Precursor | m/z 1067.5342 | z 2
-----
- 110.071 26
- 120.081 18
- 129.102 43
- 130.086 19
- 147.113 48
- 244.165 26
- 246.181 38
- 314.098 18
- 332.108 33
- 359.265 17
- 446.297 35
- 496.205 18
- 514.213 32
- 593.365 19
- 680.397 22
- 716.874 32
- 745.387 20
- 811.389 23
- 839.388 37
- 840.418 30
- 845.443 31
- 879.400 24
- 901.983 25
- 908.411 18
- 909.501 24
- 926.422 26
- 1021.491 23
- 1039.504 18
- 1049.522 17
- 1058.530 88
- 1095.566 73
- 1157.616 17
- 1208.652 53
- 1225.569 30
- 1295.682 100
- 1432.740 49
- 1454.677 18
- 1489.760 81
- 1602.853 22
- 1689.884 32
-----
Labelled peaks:
y1+ 147.113
y2+ 246.181
y3+ 359.265
y4+ 446.297
y5+ 593.365
y6+ 680.397
y8+ 909.501
y10+ 1095.566
y11+ 1208.652
y12+ 1295.682
y13+ 1432.740
y13++ 716.874
y14+ 1489.760
y14++ 745.387
y15+ 1602.853
y16+ 1689.884
y16++ 845.443
y17++ 901.983
b3+ 332.108
b8+ 839.388
b9+ 926.422
b10+ 1039.504
b12+ 1225.569
b14+ 1454.677
y1-H2O+ 129.102
y1-NH3+ 130.086
b3-H2O+ 314.098
b5-H2O+ 514.213
b9-H2O+ 908.411
b10-H2O+ 1021.491
b17-H2O++ 879.400
a8+ 811.389
precursor-H2O++ 1058.530
imm H 110.071
imm F 120.081
Possible sequences:
1. ESDISLGHSLGETQSFSLVK | 99%
Theoretical neutral mass: 2133.0590 Da | Intensity explained: 92% | Backbone bonds with an ion: 15 of 19 | Protein: Cardiomyopathy-associated protein 5 (CMYA5, Q8N3K9) | Protein's organism: Homo sapiens | Precursor neutral mass: 2133.054 Da

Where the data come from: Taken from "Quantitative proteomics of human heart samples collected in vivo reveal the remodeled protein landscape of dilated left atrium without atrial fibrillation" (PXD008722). Species sampled: Homo sapiens. The sample: material: right atrium biopsy; clinical group: mitral valve regurgitation; fraction: 4. Peptides were generated by digestion with trypsin. Instrument = Q Exactive; fragmentation = HCD.